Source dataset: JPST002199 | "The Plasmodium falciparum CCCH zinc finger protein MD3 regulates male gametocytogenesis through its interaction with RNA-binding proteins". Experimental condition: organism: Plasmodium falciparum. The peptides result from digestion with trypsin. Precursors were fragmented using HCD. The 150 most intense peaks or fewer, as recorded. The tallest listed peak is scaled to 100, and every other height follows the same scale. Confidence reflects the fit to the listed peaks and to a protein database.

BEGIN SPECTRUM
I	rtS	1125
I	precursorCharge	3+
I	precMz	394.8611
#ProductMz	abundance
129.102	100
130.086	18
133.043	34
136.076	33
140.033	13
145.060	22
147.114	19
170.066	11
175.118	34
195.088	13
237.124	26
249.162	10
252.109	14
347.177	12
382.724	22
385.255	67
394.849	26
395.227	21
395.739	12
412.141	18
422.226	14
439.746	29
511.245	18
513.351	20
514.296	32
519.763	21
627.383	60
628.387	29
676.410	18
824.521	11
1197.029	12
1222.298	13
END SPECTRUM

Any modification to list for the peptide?
Reportable modification: yes; carbamidomethylation on C3.

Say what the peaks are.
385.26 y3
627.38 y5
133.04 imm. C(cam)
175.12 y1
514.30 y4
439.75 y8²⁺
628.39 y5+i
145.06 b2
382.72 y6²⁺
519.76 y9²⁺
412.14 C[Carbamidomethyl]GGH internal
511.25 y9-NH3²⁺
252.11 GGH internal
195.09 GH internal

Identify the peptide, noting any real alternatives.
GSC[Carbamidomethyl]GGHLEPLR
P(correct): 99%
Alternative assignments: none